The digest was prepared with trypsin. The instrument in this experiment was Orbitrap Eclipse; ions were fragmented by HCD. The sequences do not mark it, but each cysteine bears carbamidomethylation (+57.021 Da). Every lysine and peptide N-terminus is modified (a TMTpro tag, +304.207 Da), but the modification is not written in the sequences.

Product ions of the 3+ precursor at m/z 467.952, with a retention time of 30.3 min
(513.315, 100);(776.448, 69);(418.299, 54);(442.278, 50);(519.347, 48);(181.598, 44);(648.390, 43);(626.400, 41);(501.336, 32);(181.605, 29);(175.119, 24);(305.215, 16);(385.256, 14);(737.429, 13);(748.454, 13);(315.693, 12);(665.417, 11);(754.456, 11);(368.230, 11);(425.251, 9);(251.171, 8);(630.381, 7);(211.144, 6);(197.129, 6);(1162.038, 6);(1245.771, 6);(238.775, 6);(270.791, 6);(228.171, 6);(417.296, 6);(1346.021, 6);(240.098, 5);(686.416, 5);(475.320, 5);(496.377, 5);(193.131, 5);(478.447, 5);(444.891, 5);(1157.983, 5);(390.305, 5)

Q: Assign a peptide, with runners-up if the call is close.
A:
#1 LTEQLAGPLR | 99%

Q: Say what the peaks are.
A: 175.12: y1; 193.13: y3^2+; 211.14: internal PL; 305.22: tag ion; 368.23: y3-NH3; 385.26: y3; 390.31: a1; 418.30: b1; 425.25: y4-NH3; 442.28: y4; 501.34: b2-H2O; 513.32: y5; 519.35: b2; 626.40: y6; 630.38: b3-H2O; 648.39: b3; 737.43: y7-NH3; 748.45: a4; 754.46: y7; 776.45: b4

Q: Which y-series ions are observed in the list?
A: y1, y3, y4, y5, y6 and y7.